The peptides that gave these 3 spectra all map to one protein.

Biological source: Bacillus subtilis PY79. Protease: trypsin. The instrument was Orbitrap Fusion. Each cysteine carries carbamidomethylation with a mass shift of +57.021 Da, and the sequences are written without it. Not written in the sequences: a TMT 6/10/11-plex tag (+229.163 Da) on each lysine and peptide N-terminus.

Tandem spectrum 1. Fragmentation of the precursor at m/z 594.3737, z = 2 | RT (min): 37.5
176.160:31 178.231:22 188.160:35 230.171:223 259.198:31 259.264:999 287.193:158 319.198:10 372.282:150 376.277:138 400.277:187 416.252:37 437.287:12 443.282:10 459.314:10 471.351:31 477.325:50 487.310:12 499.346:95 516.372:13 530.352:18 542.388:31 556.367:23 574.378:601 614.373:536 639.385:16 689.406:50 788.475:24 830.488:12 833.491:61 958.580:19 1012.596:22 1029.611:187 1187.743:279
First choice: GIVDPTK
How sure: 0.99
Fragment assignments: 376.277 -> y1+ +K, 477.325 -> y2+ +T, 574.378 -> y3+ +P, 689.406 -> y4+ +D, 788.475 -> y5+ +V, 287.193 -> b1+ +G, 400.277 -> b2+ +I, 499.346 -> b3+ +V, 614.373 -> b4+ +D, 459.314 -> y2-H2O+, 556.367 -> y3-H2O+, 259.198 -> a1+, 372.282 -> a2+, 471.351 -> a3+, 1187.743 -> precursor+, 230.171 -> whole tag

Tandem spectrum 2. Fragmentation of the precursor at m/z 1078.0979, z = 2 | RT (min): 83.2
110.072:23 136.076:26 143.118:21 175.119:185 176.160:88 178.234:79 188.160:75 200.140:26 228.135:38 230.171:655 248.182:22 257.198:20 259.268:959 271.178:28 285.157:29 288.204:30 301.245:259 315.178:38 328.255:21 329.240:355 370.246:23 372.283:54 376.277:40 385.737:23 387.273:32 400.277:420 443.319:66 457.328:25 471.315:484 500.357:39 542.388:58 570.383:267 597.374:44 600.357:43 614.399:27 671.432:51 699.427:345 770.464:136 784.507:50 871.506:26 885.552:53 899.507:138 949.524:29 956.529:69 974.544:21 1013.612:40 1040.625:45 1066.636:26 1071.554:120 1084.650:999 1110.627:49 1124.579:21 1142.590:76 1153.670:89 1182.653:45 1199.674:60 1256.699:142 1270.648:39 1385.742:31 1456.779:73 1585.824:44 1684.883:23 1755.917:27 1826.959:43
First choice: VAAVEAEGDAQTGINIVLR
How sure: 0.99
Fragment assignments: 175.119 -> y1+ +R, 288.204 -> y2+ +L, 387.273 -> y3+ +V, 500.357 -> y4+ +I, 614.399 -> y5+ +N, 784.507 -> y7+ +GI, 885.552 -> y8+ +T, 1013.612 -> y9+ +Q, 1084.650 -> y10+ +A, 1199.674 -> y11+ +D, 1256.699 -> y12+ +G, 1385.742 -> y13+ +E, 1456.779 -> y14+ +A, 1585.824 -> y15+ +E, 1684.883 -> y16+ +V, 1755.917 -> y17+ +A, 1826.959 -> y18+ +A, 329.240 -> b1+ +V, 400.277 -> b2+ +A, 471.315 -> b3+ +A, 570.383 -> b4+ +V, 699.427 -> b5+ +E, 770.464 -> b6+ +A, 899.507 -> b7+ +E, 956.529 -> b8+ +G, 1071.554 -> b9+ +D, 1142.590 -> b10+ +A, 1270.648 -> b11+ +Q, 271.178 -> y2-NH3+, 370.246 -> y3-NH3+, 597.374 -> y5-NH3+, 1066.636 -> y10-H2O+, 1182.653 -> y11-NH3+, 1124.579 -> b10-H2O+, 301.245 -> a1+, 372.283 -> a2+, 443.319 -> a3+, 542.388 -> a4+, 671.432 -> a5+, 871.506 -> a7+, 200.140 -> IN-CO internal, 228.135 -> IN internal, 285.157 -> GIN internal, 230.171 -> whole tag

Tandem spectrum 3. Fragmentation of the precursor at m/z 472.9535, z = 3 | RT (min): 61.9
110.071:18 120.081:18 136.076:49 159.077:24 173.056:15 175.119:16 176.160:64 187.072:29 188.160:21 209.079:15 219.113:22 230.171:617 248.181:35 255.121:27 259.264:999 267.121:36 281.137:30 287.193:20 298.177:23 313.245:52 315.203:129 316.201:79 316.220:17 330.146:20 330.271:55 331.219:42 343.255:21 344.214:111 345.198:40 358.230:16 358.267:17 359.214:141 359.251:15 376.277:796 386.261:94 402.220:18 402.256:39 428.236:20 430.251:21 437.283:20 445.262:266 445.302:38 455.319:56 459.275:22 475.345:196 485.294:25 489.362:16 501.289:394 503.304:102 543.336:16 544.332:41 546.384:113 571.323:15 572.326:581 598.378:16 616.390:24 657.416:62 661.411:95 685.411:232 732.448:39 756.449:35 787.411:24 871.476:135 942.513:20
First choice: GVDALADAVK
How sure: 0.99
Fragment assignments: 376.277 -> y1+ +K, 475.345 -> y2+ +V, 546.384 -> y3+ +A, 661.411 -> y4+ +D, 732.448 -> y5+ +A, 287.193 -> b1+ +G, 386.261 -> b2+ +V, 501.289 -> b3+ +D, 572.326 -> b4+ +A, 685.411 -> b5+ +L, 756.449 -> b6+ +A, 871.476 -> b7+ +D, 942.513 -> b8+ +A, 359.251 -> y1-NH3+, 358.267 -> a2+, 544.332 -> a4+, 657.416 -> a5+, 159.077 -> DA-CO internal, 187.072 -> DA internal, 230.171 -> whole tag

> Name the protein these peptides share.
Chaperonin GroEL (groEL, P28598).

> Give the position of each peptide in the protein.
GVDALADAVK (18-27), VAAVEAEGDAQTGINIVLR (424-442), GIVDPTK (489-495).

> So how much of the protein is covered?
They cover 7% of the protein, 36 of its 544 residues.